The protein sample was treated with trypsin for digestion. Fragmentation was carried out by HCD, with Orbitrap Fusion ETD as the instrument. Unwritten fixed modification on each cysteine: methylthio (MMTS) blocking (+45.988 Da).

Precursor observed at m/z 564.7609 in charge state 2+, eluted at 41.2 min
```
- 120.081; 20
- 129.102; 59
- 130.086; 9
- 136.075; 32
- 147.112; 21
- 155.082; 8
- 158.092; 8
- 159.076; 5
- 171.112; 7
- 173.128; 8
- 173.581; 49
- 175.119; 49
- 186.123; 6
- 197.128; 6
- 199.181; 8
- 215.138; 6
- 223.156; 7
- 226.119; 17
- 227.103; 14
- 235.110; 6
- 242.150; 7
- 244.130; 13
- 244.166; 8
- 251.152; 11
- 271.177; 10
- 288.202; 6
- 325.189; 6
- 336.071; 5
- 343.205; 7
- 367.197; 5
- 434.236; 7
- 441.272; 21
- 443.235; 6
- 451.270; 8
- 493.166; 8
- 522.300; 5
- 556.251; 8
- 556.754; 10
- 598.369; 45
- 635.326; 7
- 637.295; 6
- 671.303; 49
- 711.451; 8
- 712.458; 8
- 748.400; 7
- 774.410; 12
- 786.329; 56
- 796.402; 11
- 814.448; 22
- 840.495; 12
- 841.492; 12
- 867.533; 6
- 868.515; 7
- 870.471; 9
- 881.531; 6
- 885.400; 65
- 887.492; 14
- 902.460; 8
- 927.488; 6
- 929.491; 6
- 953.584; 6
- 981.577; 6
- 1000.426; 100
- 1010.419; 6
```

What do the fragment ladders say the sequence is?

Given a precursor m/z of 564.7609 and a charge of 2+, the neutral mass equals 1127.507 Da.

The y series is read from the C-terminus and starts from water plus a proton (19.018):
y1 175.119: +156.101 = R
y2 288.202: +113.083 = L/I
y3 451.270: +163.068 = Y
y4 522.300: +71.030 = A
y5 671.303: +149.003 = C(+45.99)
y6 786.329: +115.026 = D
y7 885.400: +99.071 = V
y8 1000.426: +115.026 = D
Remainder from the last y ion to MH+: 128.09 = K

The peptide that matches is KDVDCAYLR, with a calculated mass of 1127.510 Da. Caveat: nothing in these steps tells L from I.

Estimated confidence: 99%
What each peak is: 175.119 is y1+ | 288.202 is y2+ | 451.270 is y3+ | 522.300 is y4+ | 671.303 is y5+ | 786.329 is y6+ | 885.400 is y7+ | 1000.426 is y8+ | 244.130 is b2+ | 158.092 is y1-NH3+ | 271.177 is y2-NH3+ | 434.236 is y3-NH3+ | 226.119 is b2-H2O+ | 227.103 is b2-NH3+ | 325.189 is b3-H2O+ | 556.251 is parent-NH3++ | 235.110 is int(AY) | 336.071 is int(DCA) | 136.075 is Imm-Y | 556.754 is parent-NH3++ isotope